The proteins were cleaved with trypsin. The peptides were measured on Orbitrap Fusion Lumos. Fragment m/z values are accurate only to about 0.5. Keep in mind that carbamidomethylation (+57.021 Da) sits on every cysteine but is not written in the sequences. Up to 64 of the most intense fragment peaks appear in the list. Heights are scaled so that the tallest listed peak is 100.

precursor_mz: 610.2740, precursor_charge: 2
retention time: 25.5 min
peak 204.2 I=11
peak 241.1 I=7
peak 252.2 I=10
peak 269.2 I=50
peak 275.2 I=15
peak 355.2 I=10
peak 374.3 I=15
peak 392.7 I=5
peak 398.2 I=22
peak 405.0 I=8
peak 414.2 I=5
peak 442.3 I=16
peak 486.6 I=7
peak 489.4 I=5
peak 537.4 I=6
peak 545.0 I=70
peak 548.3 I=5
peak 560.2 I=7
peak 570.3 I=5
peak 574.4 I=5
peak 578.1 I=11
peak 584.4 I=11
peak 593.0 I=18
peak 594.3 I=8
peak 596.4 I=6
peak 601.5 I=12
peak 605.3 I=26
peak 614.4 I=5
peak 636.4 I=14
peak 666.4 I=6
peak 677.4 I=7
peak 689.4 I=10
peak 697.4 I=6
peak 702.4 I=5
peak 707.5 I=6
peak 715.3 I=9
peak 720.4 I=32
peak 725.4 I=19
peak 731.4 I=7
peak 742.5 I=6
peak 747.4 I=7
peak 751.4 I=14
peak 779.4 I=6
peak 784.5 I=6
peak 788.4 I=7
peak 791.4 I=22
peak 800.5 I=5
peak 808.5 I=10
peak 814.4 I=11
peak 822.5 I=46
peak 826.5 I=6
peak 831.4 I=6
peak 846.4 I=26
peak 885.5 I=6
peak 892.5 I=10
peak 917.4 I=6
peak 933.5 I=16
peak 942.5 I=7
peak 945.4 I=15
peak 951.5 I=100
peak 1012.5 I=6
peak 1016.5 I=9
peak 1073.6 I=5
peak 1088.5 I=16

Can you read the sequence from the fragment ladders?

Neutral mass 1218.533 Da (precursor m/z 610.2740, 2+).

y ladder as read from the C-terminus, with water plus a proton (19.018) as the base:
y2 204.2: +185.2 = a gap that fits A + N, or G + K/Q (order open)
y3 275.2: +71.0 = A
y4 374.3: +99.1 = V
y5 489.4: +115.1 = D
y6 636.4: +147.0 = F
y7 751.4: +115.0 = D
y8 822.5: +71.1 = A
y9 951.5: +129.0 = E
y10 1088.5: +137.0 = H
Last y ion to MH+: 131.0 = M

b series, N-terminal residue first, counted from a proton (1.007):
b2 269.2: +268.2 = a gap that fits H + M (order open)
b3 398.2: +129.0 = E
b ion 584.4: +186.2 = a gap that fits W, or A + D, or E + G, or S + V (order open)
b ion 731.4: +147.0 = F
b ion 846.4: +115.0 = D
b ion 945.4: +99.0 = V
b ion 1016.5: +71.1 = A
b ion 1073.6: +57.1 = G
Last b -> MH+ - H2O (whole peptide): 127.9 = K/Q

Sequence matched: MHEADFDVAGK (theoretical mass 1218.534 Da). Caveat: nothing in these steps tells K from Q.

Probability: 0.99
Explained peaks: 204.2 y2, 241.1 a2, 269.2 b2, 275.2 y3, 374.3 y4, 398.2 b3, 489.4 y5, 545.0 y10++, 584.4 b5, 601.5 p-H2O++, 636.4 y6, 731.4 b6, 751.4 y7, 822.5 y8, 846.4 b7, 917.4 a8, 933.5 y9-H2O, 945.4 b8, 951.5 y9, 1016.5 b9, 1073.6 b10, 1088.5 y10